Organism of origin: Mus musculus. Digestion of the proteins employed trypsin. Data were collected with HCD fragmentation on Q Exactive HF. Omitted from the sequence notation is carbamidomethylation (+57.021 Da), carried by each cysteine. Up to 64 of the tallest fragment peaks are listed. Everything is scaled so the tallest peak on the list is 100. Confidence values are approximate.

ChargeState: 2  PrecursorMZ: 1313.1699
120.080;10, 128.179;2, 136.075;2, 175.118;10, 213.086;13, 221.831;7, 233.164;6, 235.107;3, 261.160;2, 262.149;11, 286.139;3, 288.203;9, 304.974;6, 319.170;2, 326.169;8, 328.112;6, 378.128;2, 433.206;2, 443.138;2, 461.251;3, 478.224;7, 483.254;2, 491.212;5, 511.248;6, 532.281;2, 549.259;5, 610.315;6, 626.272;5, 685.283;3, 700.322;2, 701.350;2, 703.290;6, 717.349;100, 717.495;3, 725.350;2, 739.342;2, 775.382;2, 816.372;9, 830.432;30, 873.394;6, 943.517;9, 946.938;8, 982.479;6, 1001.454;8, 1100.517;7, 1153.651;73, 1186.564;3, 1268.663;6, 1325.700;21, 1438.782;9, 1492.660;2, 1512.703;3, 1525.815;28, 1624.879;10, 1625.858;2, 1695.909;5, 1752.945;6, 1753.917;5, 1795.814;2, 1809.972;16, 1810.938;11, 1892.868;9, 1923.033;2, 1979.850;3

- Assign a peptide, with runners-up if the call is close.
  1. LFDDPDLGGAVSLGDPLLLPAASESR (confidence 0.99)

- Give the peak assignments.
  120.080 -> imm F, 175.118 -> y1, 213.086 -> internal DP, 233.164 -> a2, 261.160 -> b2, 262.149 -> y2, 286.139 -> internal DLG, 326.169 -> internal PDL, 328.112 -> internal DDP, 378.128 -> internal FDD, 443.138 -> internal DDPD, 478.224 -> y4, 491.212 -> b4, 511.248 -> internal PDLGGA, 549.259 -> y5, 685.283 -> b6-H2O, 700.322 -> y7-NH3, 703.290 -> b6, 717.349 -> y7, 816.372 -> b7, 830.432 -> y8, 873.394 -> b8, 943.517 -> y9, 1001.454 -> b10, 1100.517 -> b11, 1153.651 -> y11, 1325.700 -> y13, 1438.782 -> y14, 1525.815 -> y15, 1624.879 -> y16, 1695.909 -> y17, 1752.945 -> y18, 1809.972 -> y19, 1923.033 -> y20